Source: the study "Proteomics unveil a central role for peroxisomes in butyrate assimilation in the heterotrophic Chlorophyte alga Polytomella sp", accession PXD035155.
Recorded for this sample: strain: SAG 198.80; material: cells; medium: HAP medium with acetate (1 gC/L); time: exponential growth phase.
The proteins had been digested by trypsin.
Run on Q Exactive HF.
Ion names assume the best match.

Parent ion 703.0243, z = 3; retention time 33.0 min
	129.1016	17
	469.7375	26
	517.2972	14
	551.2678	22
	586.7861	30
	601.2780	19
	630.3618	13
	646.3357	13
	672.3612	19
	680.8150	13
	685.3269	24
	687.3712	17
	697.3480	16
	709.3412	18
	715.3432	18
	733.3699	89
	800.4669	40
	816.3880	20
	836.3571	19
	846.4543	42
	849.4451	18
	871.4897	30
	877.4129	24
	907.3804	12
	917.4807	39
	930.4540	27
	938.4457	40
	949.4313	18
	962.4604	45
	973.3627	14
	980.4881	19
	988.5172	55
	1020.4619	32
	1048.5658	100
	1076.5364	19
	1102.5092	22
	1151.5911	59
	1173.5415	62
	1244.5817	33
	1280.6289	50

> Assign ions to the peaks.
733.3699 → y6
1173.5415 → b10-NH3
1151.5911 → y10
988.5172 → y9
1280.6289 → y11
846.4543 → y7
917.4807 → y8
1244.5817 → b11-NH3
586.7861 → b10-H2O²⁺
469.7375 → b8-H2O²⁺
551.2678 → b9-H2O²⁺
1102.5092 → b9-NH3
672.3612 → b6-H2O
709.3412 → y12²⁺
129.1016 → y1-H2O
697.3480 → parent-NH3³⁺
517.2972 → y4
646.3357 → y5

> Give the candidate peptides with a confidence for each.
QLLATYHEYAALSEEQIK 99%

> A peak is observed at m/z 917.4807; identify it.
What appears at m/z 917.4807 is y8, namely the last 8 residues (ALSEEQIK), charge 1+.

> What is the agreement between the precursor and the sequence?
The error is -5.8 ppm relative to the theoretical m/z of 703.0284.

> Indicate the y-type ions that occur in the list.
y4, y5, y6, y7, y8, y9, y10, y11 and y12.

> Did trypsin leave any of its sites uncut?
Zero.